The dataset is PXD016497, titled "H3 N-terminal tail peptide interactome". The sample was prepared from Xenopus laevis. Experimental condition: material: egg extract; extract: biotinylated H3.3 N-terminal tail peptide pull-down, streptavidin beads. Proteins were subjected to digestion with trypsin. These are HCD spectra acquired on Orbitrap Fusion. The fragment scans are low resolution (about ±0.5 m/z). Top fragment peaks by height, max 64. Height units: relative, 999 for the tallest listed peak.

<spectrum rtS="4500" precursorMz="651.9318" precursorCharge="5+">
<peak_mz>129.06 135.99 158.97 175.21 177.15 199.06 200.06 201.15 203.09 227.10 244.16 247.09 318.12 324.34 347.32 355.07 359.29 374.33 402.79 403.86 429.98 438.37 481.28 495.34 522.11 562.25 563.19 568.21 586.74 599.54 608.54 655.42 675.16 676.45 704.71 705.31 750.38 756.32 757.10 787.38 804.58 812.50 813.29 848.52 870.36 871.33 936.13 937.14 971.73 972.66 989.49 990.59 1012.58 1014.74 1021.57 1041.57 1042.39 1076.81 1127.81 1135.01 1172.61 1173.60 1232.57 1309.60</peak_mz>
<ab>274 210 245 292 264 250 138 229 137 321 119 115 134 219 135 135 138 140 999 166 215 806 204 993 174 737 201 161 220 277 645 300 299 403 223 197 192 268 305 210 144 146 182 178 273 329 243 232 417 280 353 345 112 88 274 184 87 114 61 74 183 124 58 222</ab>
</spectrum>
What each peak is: 175.21 [y1] | 374.33 [y3] | 562.25 [y5] | 812.50 [y7] | 1041.57 [y9] | 1172.61 [y10] | 586.74 [y10(2+)] | 1309.60 [y11] | 655.42 [y11(2+)] | 813.29 [y14(2+)] | 870.36 [y15(2+)] | 936.13 [y16(2+)] | 971.73 [y17(2+)] | 676.45 [b6] | 402.79 [b7(2+)] | 438.37 [b8(2+)] | 989.49 [b9] | 495.34 [b9(2+)] | 608.54 [b11(2+)] | 787.38 [b7-17] | 675.16 [y6 or y18-18(3+)] | 563.19 [y5 13C] | 1042.39 [y9 13C] | 1173.60 [y10 13C]
Candidates, best first:
#1 HIRGLVQANPEVAMDCIVHMTQHITSAQR | very high
PTMs: none | Formula: C137H227N45O41S3 | Calculated mass: 3254.6223 Da | Protein: acetyl-CoA carboxylase (LOC108715603, A0A1L8HZX3) | Residues: 2382-2410 | Organism: Xenopus laevis | Observed mass: 3254.623 Da | Order not fixed by the main ion series: H1-V6, P10-E11, C16-V18, T21-Q22, H23-I24, T25-S26, A27-Q28